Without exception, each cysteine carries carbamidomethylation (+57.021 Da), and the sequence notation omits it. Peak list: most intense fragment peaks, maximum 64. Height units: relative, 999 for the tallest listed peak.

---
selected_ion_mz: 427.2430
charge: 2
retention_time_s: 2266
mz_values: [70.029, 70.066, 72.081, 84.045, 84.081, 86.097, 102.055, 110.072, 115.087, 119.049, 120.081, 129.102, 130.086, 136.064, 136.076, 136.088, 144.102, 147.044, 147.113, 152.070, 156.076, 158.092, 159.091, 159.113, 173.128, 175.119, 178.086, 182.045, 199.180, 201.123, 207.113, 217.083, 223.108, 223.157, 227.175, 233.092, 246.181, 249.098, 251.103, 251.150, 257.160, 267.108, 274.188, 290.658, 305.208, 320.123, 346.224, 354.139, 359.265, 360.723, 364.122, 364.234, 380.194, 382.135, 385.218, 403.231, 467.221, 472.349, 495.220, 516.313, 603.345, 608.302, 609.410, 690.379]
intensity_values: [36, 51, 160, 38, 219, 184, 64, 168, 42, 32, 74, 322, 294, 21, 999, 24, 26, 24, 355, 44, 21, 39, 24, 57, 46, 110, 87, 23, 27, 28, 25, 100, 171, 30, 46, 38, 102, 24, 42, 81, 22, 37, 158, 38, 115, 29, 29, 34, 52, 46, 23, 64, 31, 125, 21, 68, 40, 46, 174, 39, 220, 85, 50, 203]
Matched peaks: y1 (147.113) | y2 (246.181) | y3 (359.265) | b4 (495.220) | b5 (608.302) | y1-H2O (129.102) | y1-NH3 (130.086) | a1 (102.055) | a4 (467.221) | immonium V (72.081) | immonium E-H2O (84.045) | immonium K-NH3 (84.081) | immonium L/I (86.097) | immonium H (110.072)
ID: ELDHLVK
Match confidence: 75%

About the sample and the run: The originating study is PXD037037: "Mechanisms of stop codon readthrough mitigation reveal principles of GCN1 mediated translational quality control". Species listed for the study: Caenorhabditis elegans and Homo sapiens. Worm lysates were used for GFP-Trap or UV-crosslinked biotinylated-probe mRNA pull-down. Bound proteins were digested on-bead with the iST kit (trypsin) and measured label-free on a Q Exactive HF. Proteolysis: trypsin. How were the spectra acquired? On Q Exactive HF, using HCD.